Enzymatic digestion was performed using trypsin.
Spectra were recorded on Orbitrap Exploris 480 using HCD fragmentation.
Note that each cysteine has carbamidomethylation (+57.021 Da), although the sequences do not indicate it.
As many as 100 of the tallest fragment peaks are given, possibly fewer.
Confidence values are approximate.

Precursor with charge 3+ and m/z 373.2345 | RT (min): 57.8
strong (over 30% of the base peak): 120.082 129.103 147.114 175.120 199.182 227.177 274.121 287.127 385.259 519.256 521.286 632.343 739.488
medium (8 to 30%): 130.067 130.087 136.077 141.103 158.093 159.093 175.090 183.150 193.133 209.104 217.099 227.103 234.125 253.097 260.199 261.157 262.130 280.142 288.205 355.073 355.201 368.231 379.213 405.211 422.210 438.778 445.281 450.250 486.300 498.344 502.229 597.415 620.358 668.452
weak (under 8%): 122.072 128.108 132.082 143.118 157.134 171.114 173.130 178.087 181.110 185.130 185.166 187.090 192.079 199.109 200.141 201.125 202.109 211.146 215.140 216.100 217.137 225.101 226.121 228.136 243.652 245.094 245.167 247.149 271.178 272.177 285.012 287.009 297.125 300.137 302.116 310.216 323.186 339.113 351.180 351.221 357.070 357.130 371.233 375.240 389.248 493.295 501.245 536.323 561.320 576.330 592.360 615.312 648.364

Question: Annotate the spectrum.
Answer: 143.12 -> a_2, 158.09 -> y_1-NH3, 171.11 -> b_2, 175.12 -> y_1, 193.13 -> y_3 2+, 271.18 -> y_2-NH3, 280.14 -> internal AAH, 288.21 -> y_2, 310.22 -> internal VLP, 351.18 -> internal AAHA, 368.23 -> y_3-NH3, 379.21 -> b_4, 385.26 -> y_3, 438.78 -> y_8 2+, 450.25 -> b_5, 493.30 -> a_6, 498.34 -> y_4, 521.29 -> b_6, 592.36 -> a_7, 597.42 -> y_5, 620.36 -> b_7, 668.45 -> y_6, 739.49 -> y_7

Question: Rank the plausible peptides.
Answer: VAAHAAVLPLR (confidence 0.99)

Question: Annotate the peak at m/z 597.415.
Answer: The peak at m/z 597.415 comes from y_5, that is, the last 5 residues (VLPLR), charge 1+.

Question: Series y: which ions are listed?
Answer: y1, y2, y3, y4, y5, y6, y7 and y8.

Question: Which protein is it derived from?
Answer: Uncharacterized protein (101747151, A0A8R2AVC6), residues 508 to 518.